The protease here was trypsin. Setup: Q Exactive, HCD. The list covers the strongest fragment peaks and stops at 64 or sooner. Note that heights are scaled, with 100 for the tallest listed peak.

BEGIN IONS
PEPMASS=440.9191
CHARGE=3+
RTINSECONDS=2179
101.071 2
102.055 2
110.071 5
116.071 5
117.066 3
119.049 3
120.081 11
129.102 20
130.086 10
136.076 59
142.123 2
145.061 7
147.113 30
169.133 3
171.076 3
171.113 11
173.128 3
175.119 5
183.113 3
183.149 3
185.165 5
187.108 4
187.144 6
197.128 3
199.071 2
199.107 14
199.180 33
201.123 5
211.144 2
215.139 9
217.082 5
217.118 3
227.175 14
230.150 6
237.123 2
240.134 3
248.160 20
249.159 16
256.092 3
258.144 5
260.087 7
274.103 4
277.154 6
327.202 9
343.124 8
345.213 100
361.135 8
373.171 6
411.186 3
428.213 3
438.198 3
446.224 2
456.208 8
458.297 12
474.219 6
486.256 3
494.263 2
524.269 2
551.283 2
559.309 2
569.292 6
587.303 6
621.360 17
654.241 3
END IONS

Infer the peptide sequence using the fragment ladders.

The precursor has m/z 440.9191 and charge 3+, which gives a neutral mass of 1319.735 Da.

y ions, from the C-terminus, starting at water plus a proton (19.018):
y1 147.113: +128.095 = K
y2 248.160: +101.047 = T
y3 345.213: +97.053 = P
y4 458.297: +113.084 = L/I
y5 621.360: +163.063 = Y
MH+ minus the last y ion: 699.38 = an open gap

The b ladder begins at 1.007 (a proton) and is read from the N-terminus:
b2 227.175: +226.168 = perhaps L/I + L/I
b 486.256: +259.081 = a gap (could be C(+57.02) + V, or M + Q, in either order)
b 587.303: +101.047 = T

Across the two ladders, b 587.303 to the complement of y 621.360: 113.09 = L/I

So far the sequence reads [226.168 Da][259.081 Da]TLYLPTK, with masses in place of the unread parts. Read L as L or I.

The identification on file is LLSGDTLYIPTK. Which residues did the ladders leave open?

226.168 = LL (calculated 226.168)
259.081 = SGD (calculated 259.080)
Whole peptide: calculated 1319.734 Da, measured 1319.735.

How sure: confident
Peak identities: 345.213 is y(3), 136.076 is imm Y, 199.180 is a(2), 147.113 is y(1), 248.160 is y(2), 129.102 is y(1)-H2O, 621.360 is y(5), 249.159 is internal LY-CO, 227.175 is b(2), 199.107 is internal PT, 458.297 is y(4), 171.113 is internal PT-CO, 130.086 is y(1)-NH3, 215.139 is internal TL, 327.202 is y(3)-H2O, 361.135 is internal SGDT, 260.087 is internal SGD, 145.061 is internal SG, 569.292 is b(6)-H2O, 587.303 is b(6), 277.154 is internal LY, 187.144 is internal TL-CO, 373.171 is internal LSGD, 230.150 is y(2)-H2O, 201.123 is internal LS, 116.071 is y(2)-NH3^2, 258.144 is internal LSG, 217.082 is internal DT, 274.103 is internal GDT, 117.066 is internal SG-CO, 197.128 is internal TL-H2O, 486.256 is b(5), 240.134 is internal LSG-H2O, 173.128 is internal LS-CO, 183.149 is internal IP-CO, 256.092 is internal GDT-H2O, 183.113 is internal LS-H2O, 199.071 is internal DT-H2O, 211.144 is internal IP, 559.309 is a(6)